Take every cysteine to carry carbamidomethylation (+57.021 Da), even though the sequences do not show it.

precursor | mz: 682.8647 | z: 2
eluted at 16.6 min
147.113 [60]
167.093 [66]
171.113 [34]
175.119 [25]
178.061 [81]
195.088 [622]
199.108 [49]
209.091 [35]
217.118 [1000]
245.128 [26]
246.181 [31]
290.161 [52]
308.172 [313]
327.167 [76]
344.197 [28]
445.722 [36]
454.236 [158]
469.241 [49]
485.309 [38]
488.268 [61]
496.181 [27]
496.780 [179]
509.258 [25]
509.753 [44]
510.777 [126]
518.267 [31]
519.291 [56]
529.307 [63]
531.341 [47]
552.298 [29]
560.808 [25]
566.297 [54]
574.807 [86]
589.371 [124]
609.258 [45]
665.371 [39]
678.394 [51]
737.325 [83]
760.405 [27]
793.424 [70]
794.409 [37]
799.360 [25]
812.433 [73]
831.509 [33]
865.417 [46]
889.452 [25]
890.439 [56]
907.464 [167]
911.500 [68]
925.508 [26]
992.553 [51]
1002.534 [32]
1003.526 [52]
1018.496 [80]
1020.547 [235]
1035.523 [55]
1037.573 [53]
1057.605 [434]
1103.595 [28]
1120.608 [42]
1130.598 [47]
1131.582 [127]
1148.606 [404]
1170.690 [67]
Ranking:
1. IGLKHEDNIQPT (secure, 99%)
PTMs: none
Molecular formula: C59H97N17O20
Precursor mass error: +3.9 ppm
Bond coverage: 6 of 11
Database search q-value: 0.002
Measured neutral mass: 1363.715 Da
Specificity: one end was not made by the enzyme
Labelled peaks:
b_2 171.11
y_2-H2O 199.11
y_2 217.12
y_3-H2O 327.17
b_8-NH3²⁺ 445.72
b_8²⁺ 454.24
int(HEDN) 496.18
b_9²⁺ 510.78
b_5-H2O 531.34
b_10-NH3²⁺ 566.30
b_10²⁺ 574.81
b_6 678.39
b_7 793.42
b_8-H2O 889.45
b_8-NH3 890.44
b_8 907.46
a_9 992.55
b_9-H2O 1002.53
b_9-NH3 1003.53
b_9 1020.55
a_10 1120.61
b_10-H2O 1130.60
b_10-NH3 1131.58
b_10 1148.61

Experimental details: Source species: Arabidopsis thaliana. Experimental condition: strain: Columbia-0; material: germinating seeds; genotype: wild type; extract: total protein, chloroform/methanol precipitation, tryptic digest. The peptides result from digestion with trypsin. Acquired on Q Exactive HF with HCD.